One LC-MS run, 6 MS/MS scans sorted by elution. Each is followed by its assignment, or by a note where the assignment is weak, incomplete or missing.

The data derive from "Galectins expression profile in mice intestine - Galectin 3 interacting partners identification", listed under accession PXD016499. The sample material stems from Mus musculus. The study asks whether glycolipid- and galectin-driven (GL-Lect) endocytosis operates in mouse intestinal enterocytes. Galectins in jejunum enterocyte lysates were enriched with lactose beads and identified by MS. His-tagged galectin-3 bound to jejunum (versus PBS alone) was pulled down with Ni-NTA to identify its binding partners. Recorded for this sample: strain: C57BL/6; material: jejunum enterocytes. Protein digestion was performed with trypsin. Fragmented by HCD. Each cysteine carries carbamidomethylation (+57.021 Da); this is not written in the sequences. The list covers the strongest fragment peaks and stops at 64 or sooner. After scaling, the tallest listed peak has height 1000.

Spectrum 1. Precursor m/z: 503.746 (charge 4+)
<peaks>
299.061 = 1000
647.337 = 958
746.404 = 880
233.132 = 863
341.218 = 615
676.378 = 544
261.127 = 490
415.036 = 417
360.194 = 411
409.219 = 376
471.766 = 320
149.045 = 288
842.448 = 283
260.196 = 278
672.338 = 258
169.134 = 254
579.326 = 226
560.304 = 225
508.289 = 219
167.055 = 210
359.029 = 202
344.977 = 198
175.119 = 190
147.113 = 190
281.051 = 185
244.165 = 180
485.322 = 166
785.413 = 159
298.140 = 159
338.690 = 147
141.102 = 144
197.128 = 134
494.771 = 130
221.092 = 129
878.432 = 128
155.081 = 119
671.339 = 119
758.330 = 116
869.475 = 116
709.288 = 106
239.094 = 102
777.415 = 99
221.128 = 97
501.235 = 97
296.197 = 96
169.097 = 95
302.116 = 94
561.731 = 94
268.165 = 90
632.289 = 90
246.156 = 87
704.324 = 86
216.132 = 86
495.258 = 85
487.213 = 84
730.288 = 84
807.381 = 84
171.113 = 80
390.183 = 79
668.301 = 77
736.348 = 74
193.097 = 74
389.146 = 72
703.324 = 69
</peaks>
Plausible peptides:
1. [Acetyl]-KHNNCMASHLTPAVYAR: very low, 35%
Measured neutral mass: 2010.955 Da
Peak assignments: 171.113 is b1 | 175.119 is y1 | 246.156 is y2 | 338.690 is y6++ | 409.219 is y3 | 508.289 is y4 | 561.731 is b9++ | 579.326 is y5 | 676.378 is y6

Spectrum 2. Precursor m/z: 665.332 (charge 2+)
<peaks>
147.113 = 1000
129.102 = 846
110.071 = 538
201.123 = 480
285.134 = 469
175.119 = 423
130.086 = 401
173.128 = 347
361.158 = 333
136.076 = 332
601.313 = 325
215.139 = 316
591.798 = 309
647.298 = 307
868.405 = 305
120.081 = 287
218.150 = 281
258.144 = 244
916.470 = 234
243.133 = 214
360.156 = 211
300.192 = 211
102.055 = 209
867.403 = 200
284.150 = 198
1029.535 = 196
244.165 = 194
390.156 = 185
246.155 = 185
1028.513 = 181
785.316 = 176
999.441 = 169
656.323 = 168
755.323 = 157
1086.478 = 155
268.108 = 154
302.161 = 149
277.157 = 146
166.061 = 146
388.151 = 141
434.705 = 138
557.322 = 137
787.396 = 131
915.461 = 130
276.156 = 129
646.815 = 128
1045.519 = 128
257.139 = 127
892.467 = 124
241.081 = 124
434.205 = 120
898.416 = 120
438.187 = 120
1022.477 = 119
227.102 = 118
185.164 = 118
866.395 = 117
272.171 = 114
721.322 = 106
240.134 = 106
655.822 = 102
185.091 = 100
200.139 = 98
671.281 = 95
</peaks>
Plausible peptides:
1. FHH[Oxidation]TFSPEIAK: moderate, 75%
Measured neutral mass: 1328.649 Da
Peak assignments: 102.055 is E immonium | 110.071 is H immonium | 120.081 is F immonium | 129.102 is y1-H2O | 130.086 is y1-NH3 | 147.113 is y1 | 200.139 is y2-H2O | 201.123 is y2-NH3 | 218.150 is y2 | 257.139 is a2 | 285.134 is b2 | 438.187 is b3 | 557.322 is y5 | 591.798 is y10++ | 656.323 is prec-H2O++ | 755.323 is b6-H2O | 892.467 is y8 | 1028.513 is y9-NH3 | 1045.519 is y9

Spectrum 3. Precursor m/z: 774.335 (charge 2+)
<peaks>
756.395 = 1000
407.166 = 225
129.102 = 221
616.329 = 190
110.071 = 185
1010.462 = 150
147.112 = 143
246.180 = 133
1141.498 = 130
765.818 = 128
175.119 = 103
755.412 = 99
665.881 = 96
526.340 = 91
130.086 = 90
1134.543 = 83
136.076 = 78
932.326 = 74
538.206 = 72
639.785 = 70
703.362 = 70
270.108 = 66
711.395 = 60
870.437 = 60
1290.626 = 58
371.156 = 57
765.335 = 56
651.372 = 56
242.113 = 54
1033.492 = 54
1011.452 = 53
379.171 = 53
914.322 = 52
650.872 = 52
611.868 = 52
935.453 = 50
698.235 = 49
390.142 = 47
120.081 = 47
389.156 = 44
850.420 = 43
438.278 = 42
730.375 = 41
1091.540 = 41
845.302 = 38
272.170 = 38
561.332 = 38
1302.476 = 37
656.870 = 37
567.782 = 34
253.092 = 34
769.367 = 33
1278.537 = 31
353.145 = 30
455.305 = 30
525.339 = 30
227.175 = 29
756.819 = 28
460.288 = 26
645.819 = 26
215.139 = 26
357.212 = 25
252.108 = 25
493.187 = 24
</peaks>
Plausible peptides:
1. [Delta:H(2)C(2)]-ENHMCFSPGSEVK: high, 85%
Explained intensity: 50% | Measured neutral mass: 1546.655 Da | Stretches of unproven order: E1-N2, P8-E11
Peak assignments: 110.071 is H immonium | 120.081 is F immonium | 129.102 is y1-H2O | 130.086 is y1-NH3 | 147.112 is y1 | 242.113 is a2 | 246.180 is y2 | 252.108 is internal NH | 270.108 is b2 | 357.212 is y3-H2O | 371.156 is internal PGSE | 379.171 is a3 | 389.156 is b3-H2O | 390.142 is b3-NH3 | 407.166 is b3 | 538.206 is b4 | 616.329 is y6 | 639.785 is y11++ | 698.235 is b5 | 703.362 is y7 | 765.335 is prec-H2O++ | 765.818 is prec-NH3++ | 845.302 is b6 | 850.420 is y8 | 914.322 is b7-H2O | 932.326 is b7 | 1010.462 is y9 | 1141.498 is y10 | 1278.537 is y11 | 1302.476 is b11

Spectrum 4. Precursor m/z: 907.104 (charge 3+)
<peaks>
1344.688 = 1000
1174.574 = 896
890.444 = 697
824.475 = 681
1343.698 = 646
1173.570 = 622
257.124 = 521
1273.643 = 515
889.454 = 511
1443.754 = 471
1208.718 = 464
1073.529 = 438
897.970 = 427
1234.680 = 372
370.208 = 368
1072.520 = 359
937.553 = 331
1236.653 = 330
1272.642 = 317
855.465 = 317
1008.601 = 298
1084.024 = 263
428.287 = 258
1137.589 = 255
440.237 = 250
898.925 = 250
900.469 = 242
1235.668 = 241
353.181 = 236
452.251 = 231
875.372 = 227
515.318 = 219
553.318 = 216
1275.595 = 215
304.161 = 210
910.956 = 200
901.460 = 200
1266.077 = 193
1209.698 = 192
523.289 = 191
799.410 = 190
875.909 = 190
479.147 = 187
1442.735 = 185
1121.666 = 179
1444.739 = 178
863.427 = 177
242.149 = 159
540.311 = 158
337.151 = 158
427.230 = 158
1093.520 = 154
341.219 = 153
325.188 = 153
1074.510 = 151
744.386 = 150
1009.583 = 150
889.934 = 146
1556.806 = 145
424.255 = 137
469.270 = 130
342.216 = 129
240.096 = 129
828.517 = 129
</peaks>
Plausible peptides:
1. AVSGGYSCVTM[Oxidation]GGDH[Oxidation]SLAIGTIIGHAR: very low, 35%
Measured neutral mass: 2718.290 Da
Peak assignments: 242.149 is internal AIG | 325.188 is y6-NH3++ | 440.237 is y4 | 553.318 is y5 | 824.475 is y8 | 910.956 is y18-H2O++ | 937.553 is y9 | 1008.601 is y10 | 1084.024 is y21-H2O++ | 1121.666 is y11 | 1174.574 is y22++ | 1208.718 is y12 | 1266.077 is y25-H2O++

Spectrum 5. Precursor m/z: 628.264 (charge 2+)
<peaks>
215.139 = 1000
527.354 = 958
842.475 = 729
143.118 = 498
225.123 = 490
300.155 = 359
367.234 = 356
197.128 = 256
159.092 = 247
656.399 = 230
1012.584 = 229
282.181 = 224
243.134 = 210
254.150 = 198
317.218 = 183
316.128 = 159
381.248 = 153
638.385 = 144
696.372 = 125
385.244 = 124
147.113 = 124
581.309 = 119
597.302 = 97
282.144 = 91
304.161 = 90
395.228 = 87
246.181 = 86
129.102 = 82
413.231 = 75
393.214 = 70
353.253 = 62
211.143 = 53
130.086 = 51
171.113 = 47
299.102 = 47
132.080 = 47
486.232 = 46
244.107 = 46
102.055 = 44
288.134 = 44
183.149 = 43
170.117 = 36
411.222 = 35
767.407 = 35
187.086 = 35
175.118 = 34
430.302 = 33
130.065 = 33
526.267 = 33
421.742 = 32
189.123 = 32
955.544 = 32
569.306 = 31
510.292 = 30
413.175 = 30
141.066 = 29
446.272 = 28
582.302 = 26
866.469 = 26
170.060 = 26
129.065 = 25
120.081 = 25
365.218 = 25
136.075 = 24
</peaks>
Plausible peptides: no reliable match
Measured neutral mass: 1254.513 Da

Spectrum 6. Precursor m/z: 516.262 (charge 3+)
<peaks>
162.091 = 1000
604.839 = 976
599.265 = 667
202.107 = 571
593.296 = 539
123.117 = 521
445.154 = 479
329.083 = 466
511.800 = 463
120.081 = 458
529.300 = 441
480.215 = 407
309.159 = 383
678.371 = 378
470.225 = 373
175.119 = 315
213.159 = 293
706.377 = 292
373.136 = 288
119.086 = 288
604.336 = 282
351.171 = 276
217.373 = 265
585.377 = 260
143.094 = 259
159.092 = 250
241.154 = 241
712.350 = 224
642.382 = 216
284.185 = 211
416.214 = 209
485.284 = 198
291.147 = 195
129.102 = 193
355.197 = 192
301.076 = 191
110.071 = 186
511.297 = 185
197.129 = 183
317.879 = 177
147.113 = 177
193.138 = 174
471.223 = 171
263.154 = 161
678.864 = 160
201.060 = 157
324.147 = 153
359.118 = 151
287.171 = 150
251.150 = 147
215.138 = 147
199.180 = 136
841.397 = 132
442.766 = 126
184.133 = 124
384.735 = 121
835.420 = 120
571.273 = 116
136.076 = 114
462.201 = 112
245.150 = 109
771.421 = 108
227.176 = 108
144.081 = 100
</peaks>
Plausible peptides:
1. [Delta:H(2)C(2)]-TLNDELEIIEGM[Oxidation]K: high, 85%
Explained intensity: 33% | Measured neutral mass: 1545.764 Da | Stretches of unproven order: T1-L2, G11-M12
Peak assignments: 129.102 is y1-H2O | 147.113 is y1 | 213.159 is a2 | 241.154 is b2 | 287.171 is y3-CH4SO | 351.171 is y3 | 355.197 is b3 | 359.118 is internal NDE | 416.214 is y4-CH4SO | 462.201 is y4-H2O | 470.225 is b4 | 480.215 is y4 | 529.300 is y5-CH4SO | 571.273 is a5 | 593.296 is y5 | 599.265 is b5 | 642.382 is y6-CH4SO | 706.377 is y6 | 712.350 is b6 | 771.421 is y7-CH4SO | 835.420 is y7 | 841.397 is b7